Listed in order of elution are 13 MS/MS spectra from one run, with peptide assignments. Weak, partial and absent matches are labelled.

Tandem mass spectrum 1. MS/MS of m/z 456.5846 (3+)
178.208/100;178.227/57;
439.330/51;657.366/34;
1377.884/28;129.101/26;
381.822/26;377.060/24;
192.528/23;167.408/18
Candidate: KTESHKPGK(gg)NK (confidence 0.55)
Fragment ions: {"y5": 657.366, "y1-H2O": 129.101}

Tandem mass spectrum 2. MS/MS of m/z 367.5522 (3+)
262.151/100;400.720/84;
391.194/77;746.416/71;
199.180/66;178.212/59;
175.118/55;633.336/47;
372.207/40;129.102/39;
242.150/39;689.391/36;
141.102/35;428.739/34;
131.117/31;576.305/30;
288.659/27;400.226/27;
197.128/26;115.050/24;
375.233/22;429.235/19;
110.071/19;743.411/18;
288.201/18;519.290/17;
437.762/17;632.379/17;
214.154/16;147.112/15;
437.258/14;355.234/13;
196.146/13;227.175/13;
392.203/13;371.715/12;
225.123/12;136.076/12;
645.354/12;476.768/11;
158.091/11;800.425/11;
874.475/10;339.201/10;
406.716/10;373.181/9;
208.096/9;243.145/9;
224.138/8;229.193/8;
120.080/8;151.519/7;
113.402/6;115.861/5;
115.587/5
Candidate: ILQLK(gg)ESR (confidence 0.99)
Fragment ions: {"y1": 175.118, "y2": 262.151, "y3": 391.194, "y4": 633.336, "y5": 746.416, "y6": 874.475, "b2": 227.175, "b3": 355.234, "y1-NH3": 158.091, "y3-H2O": 373.181, "y6-H2O^2": 428.739, "a2": 199.180}

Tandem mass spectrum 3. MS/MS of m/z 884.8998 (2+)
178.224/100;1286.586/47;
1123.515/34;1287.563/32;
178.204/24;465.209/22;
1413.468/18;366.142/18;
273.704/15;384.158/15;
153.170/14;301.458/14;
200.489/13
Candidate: (pyro)-QNGTVYTC(cam)SSDGK(gg)VR (confidence 0.60)
Fragment ions: {"y9": 1123.515, "y10": 1286.586, "b4": 384.158, "b4-H2O": 366.142, "b5-H2O": 465.209}

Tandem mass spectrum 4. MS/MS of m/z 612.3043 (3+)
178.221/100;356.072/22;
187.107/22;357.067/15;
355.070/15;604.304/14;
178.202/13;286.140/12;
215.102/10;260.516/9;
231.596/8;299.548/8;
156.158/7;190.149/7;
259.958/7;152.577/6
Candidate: DVAVDTVK(gg)TGMGGATGNK (confidence 0.60)
Fragment ions: {"y7": 604.304, "b2": 215.102, "b3": 286.140, "a2": 187.107}

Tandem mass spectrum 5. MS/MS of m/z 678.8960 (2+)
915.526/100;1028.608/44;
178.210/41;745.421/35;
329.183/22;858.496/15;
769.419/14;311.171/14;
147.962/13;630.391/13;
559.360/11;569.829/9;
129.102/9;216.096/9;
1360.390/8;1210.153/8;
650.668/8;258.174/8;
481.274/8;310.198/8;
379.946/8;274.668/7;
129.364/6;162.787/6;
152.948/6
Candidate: LSQLGLDAGK(gg)IK (confidence 0.95)
Fragment ions: {"y4": 559.360, "y5": 630.391, "y6": 745.421, "y7": 858.496, "y8": 915.526, "y9": 1028.608, "b3": 329.183, "y1-H2O": 129.102, "y10-H2O^2": 569.829, "b3-H2O": 311.171, "b5-H2O": 481.274}

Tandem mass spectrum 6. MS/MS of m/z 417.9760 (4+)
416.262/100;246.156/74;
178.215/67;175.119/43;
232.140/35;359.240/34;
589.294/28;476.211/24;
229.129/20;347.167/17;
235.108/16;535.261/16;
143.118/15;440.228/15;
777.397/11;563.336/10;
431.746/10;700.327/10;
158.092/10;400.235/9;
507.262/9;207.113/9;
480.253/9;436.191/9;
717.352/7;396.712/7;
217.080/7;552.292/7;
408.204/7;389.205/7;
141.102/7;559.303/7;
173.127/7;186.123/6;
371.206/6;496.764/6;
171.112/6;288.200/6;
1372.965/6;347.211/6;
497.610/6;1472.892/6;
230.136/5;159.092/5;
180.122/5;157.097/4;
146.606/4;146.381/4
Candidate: SPNHVK(gg)ITDFGLAR (confidence 0.99)
Fragment ions: {"y1": 175.119, "y2": 246.156, "y3": 359.240, "y3^2": 180.122, "y4": 416.262, "y5": 563.336, "b4": 436.191, "b5": 535.261, "b6": 777.397, "b6^2": 389.205, "y1-NH3": 158.092, "y2-NH3": 229.129, "y9-NH3^2": 559.303, "a2": 157.097, "int GL-CO": 143.118, "int GL": 171.112, "int TD": 217.080}

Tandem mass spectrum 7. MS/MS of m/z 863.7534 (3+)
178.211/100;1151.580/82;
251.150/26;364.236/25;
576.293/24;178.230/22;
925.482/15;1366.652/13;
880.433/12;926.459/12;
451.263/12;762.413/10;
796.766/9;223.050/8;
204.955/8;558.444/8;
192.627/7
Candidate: LHISPSNMTNQNTPEYMEK(gg)IK (confidence 0.90)
Fragment ions: {"y5": 762.413, "y6": 925.482, "y8": 1151.580, "y8^2": 576.293, "y10": 1366.652, "b2": 251.150, "b3": 364.236, "b4": 451.263, "b8": 880.433}

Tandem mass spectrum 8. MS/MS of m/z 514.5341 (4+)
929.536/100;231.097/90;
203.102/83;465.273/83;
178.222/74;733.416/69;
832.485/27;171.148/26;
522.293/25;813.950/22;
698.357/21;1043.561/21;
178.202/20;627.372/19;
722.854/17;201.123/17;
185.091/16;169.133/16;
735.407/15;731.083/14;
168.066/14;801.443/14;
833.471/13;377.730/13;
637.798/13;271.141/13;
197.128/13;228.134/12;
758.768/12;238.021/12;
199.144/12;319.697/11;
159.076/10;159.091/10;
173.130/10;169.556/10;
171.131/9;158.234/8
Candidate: TEVVK(gg)NNLNPVWRPFK (confidence 0.90)
Fragment ions: {"y5": 733.416, "y6": 832.485, "y7": 929.536, "y7^2": 465.273, "y8^2": 522.293, "y12^2": 813.950, "b2": 231.097, "a2": 203.102, "int PV-CO": 169.133, "int VV-CO": 171.148, "int PV": 197.128, "int VV": 199.144, "int NL": 228.134, "Imm-W": 159.091}

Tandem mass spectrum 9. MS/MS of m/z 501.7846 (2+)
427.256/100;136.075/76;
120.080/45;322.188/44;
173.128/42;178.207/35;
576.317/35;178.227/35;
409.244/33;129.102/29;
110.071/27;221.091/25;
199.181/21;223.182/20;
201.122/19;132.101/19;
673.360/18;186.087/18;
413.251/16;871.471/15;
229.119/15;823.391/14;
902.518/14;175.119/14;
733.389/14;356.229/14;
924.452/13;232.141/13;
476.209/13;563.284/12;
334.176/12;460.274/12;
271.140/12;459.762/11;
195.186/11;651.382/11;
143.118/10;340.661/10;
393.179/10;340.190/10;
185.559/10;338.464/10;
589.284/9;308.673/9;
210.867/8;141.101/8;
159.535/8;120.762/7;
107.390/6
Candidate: YGLK(gg)PPTL (confidence 0.98)
Fragment ions: {"y1": 132.101, "y4": 427.256, "b2": 221.091, "b3": 334.176, "b4": 576.317, "b5": 673.360, "b7": 871.471, "y4-H2O": 409.244, "y5-H2O": 651.382, "int GLK(gg)": 413.251, "Imm-Y": 136.075}

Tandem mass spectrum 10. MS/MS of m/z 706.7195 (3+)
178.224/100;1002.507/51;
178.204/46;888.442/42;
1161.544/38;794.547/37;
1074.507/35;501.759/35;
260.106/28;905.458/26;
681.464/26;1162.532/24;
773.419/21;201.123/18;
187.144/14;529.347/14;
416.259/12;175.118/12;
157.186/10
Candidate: LK(gg)LLVLYSGEDDELLQR (confidence 0.99)
Fragment ions: {"y1": 175.118, "y3": 416.259, "y4": 529.347, "y6": 773.419, "y7": 888.442, "y9": 1074.507, "y10": 1161.544, "b5": 681.464, "b6": 794.547}

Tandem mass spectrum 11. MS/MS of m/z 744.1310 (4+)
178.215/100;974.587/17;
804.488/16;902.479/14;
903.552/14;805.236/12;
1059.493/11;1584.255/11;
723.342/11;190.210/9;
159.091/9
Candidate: K(gg)GEQMNSAVLPEMENQVAVSSLSAVIK (confidence 0.60)
Fragment ions: {"y8": 804.488, "y9": 903.552, "y10": 974.587, "b9": 1059.493}

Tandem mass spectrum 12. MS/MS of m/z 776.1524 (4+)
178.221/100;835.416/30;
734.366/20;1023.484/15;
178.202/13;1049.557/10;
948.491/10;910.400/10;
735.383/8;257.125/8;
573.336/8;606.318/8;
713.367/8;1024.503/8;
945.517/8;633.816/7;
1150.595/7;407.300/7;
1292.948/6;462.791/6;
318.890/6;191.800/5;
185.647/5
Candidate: (ac)-AAHGGSAASSALK(gg)GLIQQFTTITGASESVGK (confidence 0.90)
Fragment ions: {"y8": 734.366, "y9": 835.416, "y10": 948.491, "y11": 1049.557, "y12": 1150.595, "y14^2": 713.367, "b11": 910.400, "b12": 1023.484}

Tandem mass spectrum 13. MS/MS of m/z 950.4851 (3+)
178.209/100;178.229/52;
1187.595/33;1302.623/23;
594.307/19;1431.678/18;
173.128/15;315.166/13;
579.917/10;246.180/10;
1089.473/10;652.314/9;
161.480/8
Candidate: SINVK(gg)QFFLNLEDPQEDMEVIVK (confidence 0.60)
Fragment ions: {"y2": 246.180, "y10": 1187.595, "y10^2": 594.307, "y11": 1302.623, "y12": 1431.678, "b3": 315.166, "a2": 173.128}

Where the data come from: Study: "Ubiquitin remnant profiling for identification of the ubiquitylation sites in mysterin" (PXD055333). The sample was prepared from Homo sapiens. The sample: strain: HEK293T; material: cells; genotype: mysterin RING finger mutant (H4014N) overexpression; extract: K-ε-GG ubiquitin remnant peptide enrichment. Proteolytic enzyme: trypsin. Instrument: Orbitrap Fusion Lumos (fragmentation by HCD).